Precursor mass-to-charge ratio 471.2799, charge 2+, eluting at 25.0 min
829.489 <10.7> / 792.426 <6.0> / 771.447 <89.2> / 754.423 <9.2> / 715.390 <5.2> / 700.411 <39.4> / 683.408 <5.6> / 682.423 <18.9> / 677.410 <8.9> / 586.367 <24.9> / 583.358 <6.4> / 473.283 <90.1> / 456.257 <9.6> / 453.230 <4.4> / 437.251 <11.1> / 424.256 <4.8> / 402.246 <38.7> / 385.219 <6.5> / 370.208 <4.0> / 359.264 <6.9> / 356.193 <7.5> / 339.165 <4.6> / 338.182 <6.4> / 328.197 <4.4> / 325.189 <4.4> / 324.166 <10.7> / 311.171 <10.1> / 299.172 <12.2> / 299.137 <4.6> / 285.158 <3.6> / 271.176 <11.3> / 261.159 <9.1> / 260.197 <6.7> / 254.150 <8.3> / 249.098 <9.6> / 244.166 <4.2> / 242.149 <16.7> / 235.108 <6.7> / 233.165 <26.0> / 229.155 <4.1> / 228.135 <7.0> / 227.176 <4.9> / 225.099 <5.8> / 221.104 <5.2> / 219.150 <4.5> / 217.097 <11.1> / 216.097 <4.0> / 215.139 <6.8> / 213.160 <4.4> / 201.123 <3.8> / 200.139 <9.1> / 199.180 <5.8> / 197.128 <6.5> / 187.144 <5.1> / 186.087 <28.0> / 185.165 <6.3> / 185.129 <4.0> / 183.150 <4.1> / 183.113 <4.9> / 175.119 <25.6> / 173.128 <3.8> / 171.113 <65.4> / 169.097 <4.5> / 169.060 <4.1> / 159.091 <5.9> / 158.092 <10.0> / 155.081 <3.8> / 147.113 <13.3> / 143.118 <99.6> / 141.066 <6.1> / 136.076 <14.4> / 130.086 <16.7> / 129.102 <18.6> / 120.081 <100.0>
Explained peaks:
m/z 175.119: y1
m/z 402.246: y4
m/z 473.283: y5
m/z 586.367: y6
m/z 700.411: y7
m/z 771.447: y8
m/z 171.113: b2
m/z 242.149: b3
m/z 356.193: b4
m/z 158.092: y1-NH3
m/z 271.176: y2-NH3
m/z 328.197: y3-NH3
m/z 385.219: y4-NH3
m/z 456.257: y5-NH3
m/z 754.423: y8-NH3
m/z 338.182: b4-H2O
m/z 339.165: b4-NH3
m/z 143.118: a2
m/z 185.129: internal IA
m/z 186.087: internal AN
m/z 200.139: internal NI-CO
m/z 228.135: internal NI
m/z 285.158: internal VAN
m/z 299.172: internal ANI
m/z 370.208: internal ANIA
Peptide: AVANIAGGIR (confidence 0.99)
Modified residues: none | Molecular formula: C40H72N14O12 | Intensity explained: 57% | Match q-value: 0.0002 | Measured neutral mass: 940.545 Da | Cleavage: one end was not made by the enzyme

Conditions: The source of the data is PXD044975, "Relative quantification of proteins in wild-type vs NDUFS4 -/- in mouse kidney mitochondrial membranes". The specimen is from Mus musculus. Conditions of this sample: material: kidney mitochondrial membranes; genotype: wild type; health: healthy; time: age 4-5 weeks. Digest: trypsin. Spectra from Q Exactive HF, fragmentation method HCD.